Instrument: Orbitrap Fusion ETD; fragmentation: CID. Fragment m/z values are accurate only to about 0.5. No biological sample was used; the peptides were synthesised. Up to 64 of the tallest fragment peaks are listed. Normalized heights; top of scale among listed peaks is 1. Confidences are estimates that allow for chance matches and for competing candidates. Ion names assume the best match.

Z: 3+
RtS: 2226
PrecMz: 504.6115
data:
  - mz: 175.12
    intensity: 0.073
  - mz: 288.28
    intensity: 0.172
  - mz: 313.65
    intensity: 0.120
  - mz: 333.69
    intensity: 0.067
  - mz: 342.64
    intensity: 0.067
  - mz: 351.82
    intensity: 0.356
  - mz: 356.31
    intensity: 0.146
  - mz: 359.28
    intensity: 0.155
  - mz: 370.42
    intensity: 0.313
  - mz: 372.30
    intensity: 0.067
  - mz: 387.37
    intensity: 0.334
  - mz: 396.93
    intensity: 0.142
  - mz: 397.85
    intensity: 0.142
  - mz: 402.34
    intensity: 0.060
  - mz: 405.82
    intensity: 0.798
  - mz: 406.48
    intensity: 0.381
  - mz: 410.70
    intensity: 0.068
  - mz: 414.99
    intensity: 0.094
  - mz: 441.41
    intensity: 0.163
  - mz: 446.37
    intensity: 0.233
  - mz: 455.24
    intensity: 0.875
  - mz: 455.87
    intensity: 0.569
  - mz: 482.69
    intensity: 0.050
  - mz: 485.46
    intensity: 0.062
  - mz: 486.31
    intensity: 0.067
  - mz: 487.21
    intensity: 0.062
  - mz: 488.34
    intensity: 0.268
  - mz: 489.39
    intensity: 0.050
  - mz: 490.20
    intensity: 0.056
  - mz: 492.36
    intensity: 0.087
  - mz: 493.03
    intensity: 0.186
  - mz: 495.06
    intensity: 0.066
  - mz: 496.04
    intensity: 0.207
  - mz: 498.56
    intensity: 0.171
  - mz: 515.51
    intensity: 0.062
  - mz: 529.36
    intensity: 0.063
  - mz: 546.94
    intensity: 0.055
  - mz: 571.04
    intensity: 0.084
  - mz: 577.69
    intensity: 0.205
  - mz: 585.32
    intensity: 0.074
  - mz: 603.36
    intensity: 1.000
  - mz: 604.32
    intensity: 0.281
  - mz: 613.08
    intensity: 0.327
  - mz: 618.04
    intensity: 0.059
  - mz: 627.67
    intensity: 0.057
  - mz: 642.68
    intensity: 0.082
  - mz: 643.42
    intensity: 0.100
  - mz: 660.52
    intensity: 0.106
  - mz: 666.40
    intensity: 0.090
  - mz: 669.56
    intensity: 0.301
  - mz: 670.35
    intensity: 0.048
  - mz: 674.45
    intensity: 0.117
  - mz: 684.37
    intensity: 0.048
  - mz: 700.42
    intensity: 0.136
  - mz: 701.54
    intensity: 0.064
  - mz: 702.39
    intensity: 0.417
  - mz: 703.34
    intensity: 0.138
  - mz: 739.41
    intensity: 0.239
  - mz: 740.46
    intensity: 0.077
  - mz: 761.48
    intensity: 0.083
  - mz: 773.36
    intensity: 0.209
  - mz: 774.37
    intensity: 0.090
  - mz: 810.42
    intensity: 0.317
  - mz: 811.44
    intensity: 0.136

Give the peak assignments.
ion	m/z
y1+ +R	175.12
y2+ +L	288.28
y3+ +A	359.28
y4+ +E	488.34
y5+ +D	603.36
y6+ +V	702.39
y6++	351.82
y7+ +A	773.36
y7++	387.37
y9++ +PL	492.36
b5+	529.36
b6++ +P	313.65
b7+ +L	739.41
b7++	370.42
b8+ +A	810.42
b8++	405.82
b9++ +V	455.24
b12++ +DEA	613.08
b13++ +L	669.56
y5-H2O+	585.32
y6-H2O+	684.37
b8-H2O++	396.93
b9-H2O++	446.37
b13-H2O++	660.52
y4+ 13C	489.39
y5+ 13C	604.32
y6+ 13C	703.34
b7+ 13C	740.46
y7+ 13C	774.37
b8+ 13C	811.44

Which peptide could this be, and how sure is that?
DRLGSPLAVDEALR
P(correct): 99%

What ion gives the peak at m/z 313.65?
m/z: 313.65 | Ion: b6++ | Description: the first 6 residues (DRLGSP), charge 2+

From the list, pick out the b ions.
b5, b6, b7, b8, b9, b12 and b13.